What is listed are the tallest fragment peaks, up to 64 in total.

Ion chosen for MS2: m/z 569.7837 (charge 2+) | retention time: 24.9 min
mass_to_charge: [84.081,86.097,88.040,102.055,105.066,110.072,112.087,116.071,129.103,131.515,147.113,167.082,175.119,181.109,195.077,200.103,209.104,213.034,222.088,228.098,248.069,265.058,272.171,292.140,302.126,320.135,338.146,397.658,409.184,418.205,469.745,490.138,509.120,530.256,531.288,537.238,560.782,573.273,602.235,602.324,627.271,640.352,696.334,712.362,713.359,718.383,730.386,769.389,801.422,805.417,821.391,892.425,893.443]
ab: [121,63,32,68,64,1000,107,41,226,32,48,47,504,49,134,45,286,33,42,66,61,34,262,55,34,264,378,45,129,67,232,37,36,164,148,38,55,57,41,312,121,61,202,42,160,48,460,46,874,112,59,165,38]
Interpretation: EAHAQALQDR 99%
Modified residues: none | Molecular formula: C46H75N17O17 | Precursor mass error: +0.1 ppm | Explained intensity: 67% | From protein: Rootletin (Crocc, Q8CJ40) | Residues: 1669-1678 | Species: Mus musculus | Precursor neutral mass: 1137.553 Da
Assignments:
Imm-H 110.072
y7 801.422
y1 175.119
y6 730.386
b3 338.146
y5 602.324
internal-AH 209.104
b3-H2O 320.135
y8 2+ 469.745
y6-NH3 713.359
y4 531.288
b4 409.184
Imm-R-NH3 112.087
a1 102.055
y3 418.205
Imm-L/I 86.097
p-H2O 2+ 560.782
internal-AH-CO 181.109
internal-AQ 200.103
b5 537.238
Imm-D 88.040

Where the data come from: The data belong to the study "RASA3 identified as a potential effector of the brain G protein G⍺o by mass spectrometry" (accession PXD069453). The sample analysed here came from Mus musculus. The sample: material: whole brain lysate immunoprecipitate; treatment: control IgG IP; extract: gel plug in-gel tryptic digest. enzyme=trypsin. These spectra were measured on Q Exactive Plus.